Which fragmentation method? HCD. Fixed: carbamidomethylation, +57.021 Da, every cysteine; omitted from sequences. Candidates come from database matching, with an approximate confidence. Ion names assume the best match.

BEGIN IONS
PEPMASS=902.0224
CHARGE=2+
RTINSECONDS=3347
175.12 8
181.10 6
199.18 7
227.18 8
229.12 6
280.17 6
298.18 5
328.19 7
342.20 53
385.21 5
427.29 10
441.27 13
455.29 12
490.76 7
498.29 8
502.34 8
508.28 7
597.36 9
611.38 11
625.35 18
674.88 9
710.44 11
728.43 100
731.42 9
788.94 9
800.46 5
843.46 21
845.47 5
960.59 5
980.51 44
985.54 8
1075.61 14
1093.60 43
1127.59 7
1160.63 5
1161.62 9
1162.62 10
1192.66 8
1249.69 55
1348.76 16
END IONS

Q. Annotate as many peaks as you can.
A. 175.12 = y1 +R, 502.34 = y4 +TLL, 728.43 = y6 +PE, 843.46 = y7 +D, 980.51 = y8 +H, 490.76 = y8++, 1093.60 = y9 +L, 1192.66 = y10 +V, 1249.69 = y11 +G, 625.35 = y11++, 1348.76 = y12 +V, 674.88 = y12++, 731.42 = y13++ +L, 788.94 = y14++ +D, 845.47 = y15++ +L, 227.18 = b2 +IL, 342.20 = b3 +D, 455.29 = b4 +L, 611.38 = b6 +VG, 710.44 = b7 +V, 960.59 = b9 +LH, 1075.61 = b10 +D, 199.18 = a2, 427.29 = a4, 229.12 = internal LD, 328.19 = internal DLV, 385.21 = internal DLVG, 441.27 = internal LDLV

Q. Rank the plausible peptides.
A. ILDLVGVLHDPETLLR
ID confidence: 0.99
Also possible: none in contention